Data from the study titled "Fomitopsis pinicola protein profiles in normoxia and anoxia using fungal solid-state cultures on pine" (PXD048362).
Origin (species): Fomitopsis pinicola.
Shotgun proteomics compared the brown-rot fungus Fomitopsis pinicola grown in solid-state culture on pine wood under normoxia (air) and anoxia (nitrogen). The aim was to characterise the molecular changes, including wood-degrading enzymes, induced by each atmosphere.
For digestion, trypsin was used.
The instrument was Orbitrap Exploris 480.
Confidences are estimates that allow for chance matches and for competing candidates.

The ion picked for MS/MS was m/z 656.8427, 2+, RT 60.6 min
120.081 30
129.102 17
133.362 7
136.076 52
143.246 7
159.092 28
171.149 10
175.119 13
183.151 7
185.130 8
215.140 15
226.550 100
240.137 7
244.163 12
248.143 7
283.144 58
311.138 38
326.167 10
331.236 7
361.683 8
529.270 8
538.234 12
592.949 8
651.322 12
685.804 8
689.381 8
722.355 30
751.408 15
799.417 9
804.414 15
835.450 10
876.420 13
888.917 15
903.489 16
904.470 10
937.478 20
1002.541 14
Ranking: {"YFVVDGTEALAK": 0.90}
Elemental formula: C61H93N13O19
Error: -0.2 ppm
Matched intensity: 39%
Backbone bonds with an ion: 5 of 11
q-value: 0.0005
Annotation:
m/z 331.236: y3
m/z 689.381: y7
m/z 804.414: y8
m/z 903.489: y9
m/z 1002.541: y10
m/z 311.138: b2
m/z 129.102: y1-H2O
m/z 283.144: a2
m/z 120.081: Imm-F
m/z 136.076: Imm-Y
Looks chimeric with: HSQNALALAQWLEQHPK, charge 3, m/z 657.68; its peaks: y2 244.163, b5 538.234, b6 651.322, b7 722.355, y6 751.408